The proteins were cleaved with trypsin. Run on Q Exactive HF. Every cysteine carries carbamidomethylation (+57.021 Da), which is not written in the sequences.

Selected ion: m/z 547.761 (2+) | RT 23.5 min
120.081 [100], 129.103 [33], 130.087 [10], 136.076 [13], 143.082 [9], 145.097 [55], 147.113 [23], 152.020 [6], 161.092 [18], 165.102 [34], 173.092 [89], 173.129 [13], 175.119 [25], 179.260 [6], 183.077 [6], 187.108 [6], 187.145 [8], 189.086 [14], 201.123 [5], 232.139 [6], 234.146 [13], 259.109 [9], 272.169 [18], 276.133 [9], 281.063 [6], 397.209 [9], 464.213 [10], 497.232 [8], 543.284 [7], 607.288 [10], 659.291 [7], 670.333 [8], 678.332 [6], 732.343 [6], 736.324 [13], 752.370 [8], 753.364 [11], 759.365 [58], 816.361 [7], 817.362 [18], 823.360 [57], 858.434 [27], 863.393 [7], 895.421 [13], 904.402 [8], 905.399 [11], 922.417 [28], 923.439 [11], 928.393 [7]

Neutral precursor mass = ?
In daltons, 1093.507, from (m/z − 1.00728) × 2.

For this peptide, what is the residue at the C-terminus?
Arginine (R)

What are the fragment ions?
175.119 = y1 +R, 232.139 = y2 +G, 607.288 = y5 +DM[+15.9949]L, 736.324 = y6 +E, 823.360 = y7 +S, 922.417 = y8 +V, 497.232 = y9 2+ +A, 173.092 = b2 +TA, 863.393 = b8, 543.284 = y5-CH4SO, 759.365 = y7-CH4SO, 858.434 = y8-CH4SO, 904.402 = y8-H2O, 905.399 = y8-NH3, 145.097 = a2

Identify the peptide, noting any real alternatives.
TAVSEDM[+15.9949]LGR [99%]

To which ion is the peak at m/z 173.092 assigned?
That's b2 at m/z 173.092, in other words the first 2 residues (TA), charge 1+.

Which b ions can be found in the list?
b2 and b8.

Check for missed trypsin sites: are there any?
Zero missed sites.